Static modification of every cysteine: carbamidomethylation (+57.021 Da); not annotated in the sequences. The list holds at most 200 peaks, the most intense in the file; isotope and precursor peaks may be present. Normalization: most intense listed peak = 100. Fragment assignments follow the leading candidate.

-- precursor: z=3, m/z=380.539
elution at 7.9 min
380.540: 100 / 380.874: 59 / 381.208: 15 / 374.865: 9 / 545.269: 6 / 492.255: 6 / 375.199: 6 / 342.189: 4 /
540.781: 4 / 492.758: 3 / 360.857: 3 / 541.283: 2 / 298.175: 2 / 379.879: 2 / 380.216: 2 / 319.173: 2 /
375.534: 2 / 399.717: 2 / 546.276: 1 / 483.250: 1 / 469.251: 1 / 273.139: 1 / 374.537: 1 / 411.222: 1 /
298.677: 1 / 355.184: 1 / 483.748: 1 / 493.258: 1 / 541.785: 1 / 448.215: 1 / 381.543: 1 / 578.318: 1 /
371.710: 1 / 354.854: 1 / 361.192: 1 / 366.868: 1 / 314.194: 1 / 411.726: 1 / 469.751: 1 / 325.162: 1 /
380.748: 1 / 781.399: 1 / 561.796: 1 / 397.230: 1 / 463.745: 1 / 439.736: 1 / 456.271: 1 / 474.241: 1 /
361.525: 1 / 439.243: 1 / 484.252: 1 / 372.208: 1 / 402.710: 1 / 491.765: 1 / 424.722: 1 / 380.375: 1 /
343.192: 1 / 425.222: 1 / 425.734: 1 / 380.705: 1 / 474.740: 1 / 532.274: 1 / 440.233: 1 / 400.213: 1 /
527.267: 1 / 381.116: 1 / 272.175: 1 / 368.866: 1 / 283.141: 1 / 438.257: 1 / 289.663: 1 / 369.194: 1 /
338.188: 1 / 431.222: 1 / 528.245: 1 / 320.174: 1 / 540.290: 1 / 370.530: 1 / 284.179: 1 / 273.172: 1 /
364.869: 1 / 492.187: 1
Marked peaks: p³⁺ (380.540); p³⁺ isotope (380.874); p³⁺ 2nd isotope (381.208); p-NH3³⁺ (374.865); y5 (545.269); y9²⁺ (492.255); p-NH3³⁺ isotope (375.199); b3 (342.189); y9²⁺ isotope (492.758); b5²⁺ (298.175); y3 (319.173); p-NH3³⁺ 2nd isotope (375.534); y7²⁺ (399.717); y5 isotope (546.276); b9²⁺ (483.250); y5²⁺ (273.139); p-H2O³⁺ (374.537); b7²⁺ (411.222); b5²⁺ isotope (298.677); b9²⁺ isotope (483.748); y9²⁺ 2nd isotope (493.258); y4 (448.215); p³⁺ 3rd isotope (381.543); b5-NH3 (578.318); a3 (314.194); b7²⁺ isotope (411.726); b3-NH3 (325.162); y7-NH3 (781.399); y8²⁺ (463.745); b8²⁺ (439.736); b9-H2O²⁺ (474.241); b4 (439.243); b9²⁺ 2nd isotope (484.252); b7-NH3²⁺ (402.710); b3 isotope (343.192); b9-H2O²⁺ isotope (474.740); GQP internal (283.141); b5-NH3²⁺ (289.663); b6-NH3²⁺ (338.188); b8-NH3²⁺ (431.222); y5-NH3 (528.245); y3 isotope (320.174)
Sequence: RGQPRPEGSR
How sure: very high
Could also be: nothing close
Chemical formula: C45H78N20O15
Calculated monoisotopic mass: 1138.5956 Da
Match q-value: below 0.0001

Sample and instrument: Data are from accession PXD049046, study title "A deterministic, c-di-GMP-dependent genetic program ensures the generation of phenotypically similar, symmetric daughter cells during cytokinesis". Sample species: Myxococcus xanthus. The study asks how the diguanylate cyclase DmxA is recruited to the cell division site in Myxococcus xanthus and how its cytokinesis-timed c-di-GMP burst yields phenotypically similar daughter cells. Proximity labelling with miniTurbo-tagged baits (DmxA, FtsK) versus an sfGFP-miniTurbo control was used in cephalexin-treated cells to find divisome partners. Sample conditions: material: cells; treatment: biotin 100 µM and cephalexin 35 µg/ml; time: 4 h; medium: 1% CTT liquid medium; extract: streptavidin enrichment of biotinylated proteins, on-bead tryptic digest. The enzyme used for digestion was trypsin. Acquisition: HCD on Orbitrap Exploris 480.